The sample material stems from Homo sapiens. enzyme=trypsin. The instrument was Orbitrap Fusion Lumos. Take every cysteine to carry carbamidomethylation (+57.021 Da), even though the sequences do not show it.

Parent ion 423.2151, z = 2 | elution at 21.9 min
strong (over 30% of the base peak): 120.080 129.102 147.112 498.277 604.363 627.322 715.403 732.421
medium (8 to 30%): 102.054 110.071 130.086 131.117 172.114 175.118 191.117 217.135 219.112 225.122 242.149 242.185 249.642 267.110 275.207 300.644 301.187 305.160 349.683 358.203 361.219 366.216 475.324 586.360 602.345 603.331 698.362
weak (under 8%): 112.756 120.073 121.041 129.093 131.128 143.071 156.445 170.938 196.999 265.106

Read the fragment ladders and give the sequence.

Neutral mass 844.416 Da (precursor m/z 423.2151, 2+).

The y series is read from the C-terminus and starts from water plus a proton (19.018):
y1 175.118: +156.100 = R
y3 361.219: +186.101 = tentatively S + V, order unknown
y4 498.277: +137.058 = H
y5 627.322: +129.045 = E
y6 698.362: +71.040 = A
Intact peptide (MH+) less the final y ion: 147.06 = F

These singly charged ions give only part of the sequence: FAEH[gap 186.101]R.

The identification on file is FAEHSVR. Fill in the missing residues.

186.101 Da is SV, whose residues add up to 186.100.
Its calculated mass is 844.419 Da, and the precursor gives 844.416.

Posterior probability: 98%
Fragment ions: 120.080 is Imm-F; 627.322 is y5; 498.277 is y4; 698.362 is y6; 110.071 is Imm-H; 191.117 is a2; 349.683 is y6^2; 361.219 is y3; 175.118 is y1; 219.112 is b2; 249.642 is y4^2; 305.160 is y5-18^2; 102.054 is Imm-E